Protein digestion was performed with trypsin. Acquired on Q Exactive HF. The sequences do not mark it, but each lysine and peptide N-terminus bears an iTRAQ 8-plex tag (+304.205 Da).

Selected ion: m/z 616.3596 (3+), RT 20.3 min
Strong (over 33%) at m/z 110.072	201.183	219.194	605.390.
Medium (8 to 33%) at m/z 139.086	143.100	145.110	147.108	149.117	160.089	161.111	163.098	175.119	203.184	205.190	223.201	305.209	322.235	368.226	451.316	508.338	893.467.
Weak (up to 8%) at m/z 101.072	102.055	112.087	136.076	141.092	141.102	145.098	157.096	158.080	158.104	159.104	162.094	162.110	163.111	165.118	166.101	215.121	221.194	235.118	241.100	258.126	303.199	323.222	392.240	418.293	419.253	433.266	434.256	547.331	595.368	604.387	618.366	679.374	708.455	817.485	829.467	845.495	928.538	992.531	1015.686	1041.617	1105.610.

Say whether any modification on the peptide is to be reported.
Yes, it has oxidation on M2.

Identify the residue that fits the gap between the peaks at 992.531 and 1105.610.
Measured gap 113.079 versus residue mass 113.084: a match to leucine or isoleucine (L/I).

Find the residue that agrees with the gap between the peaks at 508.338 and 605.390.
Gap: 97.052 | Match: proline (P) | Residue mass: 97.053

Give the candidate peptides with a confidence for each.
  QM[Oxidation]VVDVLHPGK (confidence 99%)

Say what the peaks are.
451.316 y1, 508.338 y2, 605.390 y3, 303.199 y3^2, 433.266 b1, 679.374 b3, 893.467 b5, 992.531 b6, 1105.610 b7, 829.467 b5-64, 928.538 b6-64, 1041.617 b7-64, 101.072 Q immonium, 110.072 H immonium, 305.209 intact tag

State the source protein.
40S ribosomal protein S24 (A0A3Q1FD91), residues 22 to 32 (other genes whose proteins hold it: 2).